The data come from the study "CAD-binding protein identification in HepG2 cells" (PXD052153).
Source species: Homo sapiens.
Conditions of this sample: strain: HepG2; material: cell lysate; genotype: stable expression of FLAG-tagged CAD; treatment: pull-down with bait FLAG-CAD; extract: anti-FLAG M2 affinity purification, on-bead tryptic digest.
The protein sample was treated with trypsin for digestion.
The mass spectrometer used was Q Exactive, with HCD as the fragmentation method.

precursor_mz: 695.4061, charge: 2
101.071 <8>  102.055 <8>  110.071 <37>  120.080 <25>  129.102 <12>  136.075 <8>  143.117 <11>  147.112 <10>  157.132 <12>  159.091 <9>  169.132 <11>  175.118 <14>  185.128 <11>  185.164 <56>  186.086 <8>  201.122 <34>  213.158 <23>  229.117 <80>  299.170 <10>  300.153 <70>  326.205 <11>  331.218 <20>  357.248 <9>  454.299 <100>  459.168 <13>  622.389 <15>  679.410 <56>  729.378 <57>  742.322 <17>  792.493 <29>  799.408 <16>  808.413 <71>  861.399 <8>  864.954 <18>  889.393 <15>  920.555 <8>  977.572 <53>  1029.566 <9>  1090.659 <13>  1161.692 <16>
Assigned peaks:
ion	m/z
y1 +K	147.112
y3 +PL	357.248
y4 +P	454.299
y6 +PA	622.389
y7 +G	679.410
y8 +I	792.493
y9 +Q	920.555
y10 +G	977.572
y11 +L	1090.659
y12 +A	1161.692
b2 +VE	229.117
b3 +A	300.153
y1-H2O	129.102
a2	201.122
int AL-CO	157.132
int AL	185.128
int GQ	186.086
int LGQ	299.170
imm(Q)	101.071
imm(E)	102.055
Peptide matches: {"VEALGQIGPAPPLK": 0.99}
Modified residues: none; Formula: C64H108N16O18; Precursor mass error: -3.7 ppm; Matched intensity: 55%; Backbone bonds with an ion: 10 of 13; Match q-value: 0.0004; From protein: Multifunctional protein CAD (CAD, P27708); Organism: Homo sapiens; Measured neutral mass: 1388.798 Da; Order not fixed by the main ion series: V1-E2, P9-A10, P12-L13